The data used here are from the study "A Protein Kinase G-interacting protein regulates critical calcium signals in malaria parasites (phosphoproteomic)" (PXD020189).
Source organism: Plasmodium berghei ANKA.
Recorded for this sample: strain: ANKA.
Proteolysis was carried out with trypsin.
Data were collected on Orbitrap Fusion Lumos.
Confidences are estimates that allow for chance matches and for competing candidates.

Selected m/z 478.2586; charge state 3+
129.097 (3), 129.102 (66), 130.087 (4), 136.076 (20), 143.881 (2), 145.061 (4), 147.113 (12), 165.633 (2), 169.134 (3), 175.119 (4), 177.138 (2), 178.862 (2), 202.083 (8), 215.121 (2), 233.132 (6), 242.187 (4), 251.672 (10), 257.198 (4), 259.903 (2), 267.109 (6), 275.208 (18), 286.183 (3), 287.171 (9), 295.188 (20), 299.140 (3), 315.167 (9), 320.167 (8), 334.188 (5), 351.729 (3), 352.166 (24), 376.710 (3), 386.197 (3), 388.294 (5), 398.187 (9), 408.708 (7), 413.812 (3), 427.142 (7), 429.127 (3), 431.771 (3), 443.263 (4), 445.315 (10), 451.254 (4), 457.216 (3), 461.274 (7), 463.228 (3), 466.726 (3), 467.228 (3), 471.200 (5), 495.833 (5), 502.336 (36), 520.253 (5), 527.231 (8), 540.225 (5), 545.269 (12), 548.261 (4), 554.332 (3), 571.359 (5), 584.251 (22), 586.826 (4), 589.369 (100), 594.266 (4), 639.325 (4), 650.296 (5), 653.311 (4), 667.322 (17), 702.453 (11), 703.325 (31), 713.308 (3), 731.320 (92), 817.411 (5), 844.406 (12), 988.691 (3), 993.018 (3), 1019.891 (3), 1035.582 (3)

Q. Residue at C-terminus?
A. Lysine, symbol K.

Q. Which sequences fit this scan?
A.
- M(ox)LHEGFISGGLKK (almost certain, 99%)

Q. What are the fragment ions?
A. 147.113 -> y1 +K, 275.208 -> y2 +K, 388.294 -> y3 +L, 445.315 -> y4 +G, 502.336 -> y5 +G, 251.672 -> y5^2+, 589.369 -> y6 +S, 295.188 -> y6^2+, 702.453 -> y7 +I, 351.729 -> y7^2+, 1035.582 -> y10 +EGF, 586.826 -> y11^2+ +H, 398.187 -> b3 +M(ox)LH, 527.231 -> b4 +E, 584.251 -> b5 +G, 731.320 -> b6 +F, 844.406 -> b7 +I, 129.102 -> y1-18, 130.087 -> y1-17, 257.198 -> y2-18, 571.359 -> y6-18, 286.183 -> y6-18^2+, 334.188 -> b3-64, 463.228 -> b4-64, 520.253 -> b5-64, 667.322 -> b6-64, 713.308 -> b6-18, 457.216 -> b8-18^2+, 233.132 -> a2, 703.325 -> a6, 145.061 -> internal-SG, 202.083 -> internal-SGG, 242.187 -> internal-LK, 267.109 -> internal-HE, 315.167 -> internal-ISGG, 471.200 -> internal-HEGF

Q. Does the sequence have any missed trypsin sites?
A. 1 found, after K12.

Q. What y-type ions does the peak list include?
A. y1, y2, y3, y4, y5, y6, y7, y10 and y11.

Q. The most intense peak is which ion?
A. What appears at m/z 589.369 is y6, namely the last 6 residues (SGGLKK), charge 1+.

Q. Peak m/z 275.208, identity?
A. m/z 275.208 corresponds to y2, i.e. the last 2 residues (KK), charge 1+.